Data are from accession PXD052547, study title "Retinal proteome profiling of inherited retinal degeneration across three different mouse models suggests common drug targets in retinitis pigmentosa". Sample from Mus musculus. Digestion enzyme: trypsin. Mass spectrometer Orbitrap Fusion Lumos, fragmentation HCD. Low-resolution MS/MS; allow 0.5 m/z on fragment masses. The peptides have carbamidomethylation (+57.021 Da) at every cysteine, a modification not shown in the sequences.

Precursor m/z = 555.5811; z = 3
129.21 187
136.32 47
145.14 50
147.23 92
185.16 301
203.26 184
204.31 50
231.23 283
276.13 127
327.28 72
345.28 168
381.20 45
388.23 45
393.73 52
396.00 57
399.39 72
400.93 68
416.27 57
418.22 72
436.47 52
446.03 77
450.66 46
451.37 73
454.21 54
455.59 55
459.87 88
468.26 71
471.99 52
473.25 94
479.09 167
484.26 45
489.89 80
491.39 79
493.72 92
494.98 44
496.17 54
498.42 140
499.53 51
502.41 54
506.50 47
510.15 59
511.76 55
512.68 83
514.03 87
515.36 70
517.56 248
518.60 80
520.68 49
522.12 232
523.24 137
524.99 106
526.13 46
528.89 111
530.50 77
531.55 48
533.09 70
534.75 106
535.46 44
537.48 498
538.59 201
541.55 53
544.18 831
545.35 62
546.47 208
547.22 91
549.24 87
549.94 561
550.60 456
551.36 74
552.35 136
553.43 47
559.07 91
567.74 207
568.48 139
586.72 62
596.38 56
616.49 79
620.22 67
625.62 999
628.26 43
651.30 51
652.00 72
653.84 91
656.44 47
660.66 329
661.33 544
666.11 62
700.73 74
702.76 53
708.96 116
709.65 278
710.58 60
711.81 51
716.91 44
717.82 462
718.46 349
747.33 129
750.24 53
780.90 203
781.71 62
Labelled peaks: 129.21 [y1-H2O] | 147.23 [y1] | 203.26 [a2 or y3(2+)] | 231.23 [b2] | 276.13 [y2] | 345.28 [b3] | 416.27 [b4] | 459.87 [y7(2+)] | 517.56 [y8(2+) or y13(3+)] | 549.94 [precursor-H2O(3+)] | 625.62 [y10(2+)] | 660.66 [y11(2+)] | 717.82 [y12(2+)] | 747.33 [b7]
Best candidate: DDNADTDQEKKEEK
Probability correct: 0.99
PTMs: none | Calculated mass: 1663.7173 Da | Error: +2.5 ppm | Bond coverage: 6 of 13